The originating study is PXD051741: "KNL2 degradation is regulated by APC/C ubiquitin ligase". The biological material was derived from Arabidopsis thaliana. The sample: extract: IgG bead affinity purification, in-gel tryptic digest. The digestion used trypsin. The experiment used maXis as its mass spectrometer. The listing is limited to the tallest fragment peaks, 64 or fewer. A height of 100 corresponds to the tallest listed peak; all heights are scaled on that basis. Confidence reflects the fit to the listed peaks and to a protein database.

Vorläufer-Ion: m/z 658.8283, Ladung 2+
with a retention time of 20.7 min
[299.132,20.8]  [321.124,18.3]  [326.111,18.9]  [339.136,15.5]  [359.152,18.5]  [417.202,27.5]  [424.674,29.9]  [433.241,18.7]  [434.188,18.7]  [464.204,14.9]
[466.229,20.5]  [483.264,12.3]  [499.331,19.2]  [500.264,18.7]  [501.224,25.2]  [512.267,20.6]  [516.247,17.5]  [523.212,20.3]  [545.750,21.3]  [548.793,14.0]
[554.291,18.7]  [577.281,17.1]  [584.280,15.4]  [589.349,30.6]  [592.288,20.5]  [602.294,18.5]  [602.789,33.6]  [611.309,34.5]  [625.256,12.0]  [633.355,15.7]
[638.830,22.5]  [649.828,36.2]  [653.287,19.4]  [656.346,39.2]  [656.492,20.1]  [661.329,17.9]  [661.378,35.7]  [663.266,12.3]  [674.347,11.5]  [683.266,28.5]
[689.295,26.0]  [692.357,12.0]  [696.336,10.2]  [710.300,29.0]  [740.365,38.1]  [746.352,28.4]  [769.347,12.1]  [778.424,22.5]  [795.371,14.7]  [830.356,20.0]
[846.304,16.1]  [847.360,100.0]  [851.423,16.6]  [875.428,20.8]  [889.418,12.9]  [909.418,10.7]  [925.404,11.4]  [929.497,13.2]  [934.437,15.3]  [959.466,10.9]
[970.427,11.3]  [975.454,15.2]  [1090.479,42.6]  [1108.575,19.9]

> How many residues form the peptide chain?
Residue count: 11.

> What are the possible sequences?
ILDKHEDTMSK (high)

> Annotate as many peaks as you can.
466.229 = y4 | 589.349 = b5-18 | 649.828 = p-18^2 | 710.300 = y6 | 847.360 = y7 | 851.423 = b7 | 975.454 = y8 | 1090.479 = y9

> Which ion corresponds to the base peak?
m/z 847.360 is due to y7, that is, the last 7 residues (HEDTMSK), charge 1+.

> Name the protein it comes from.
26S proteasome non-ATPase regulatory subunit 1 homolog A (RPN2A, O48844), residues 727 to 737 (other genes whose proteins hold it: 5).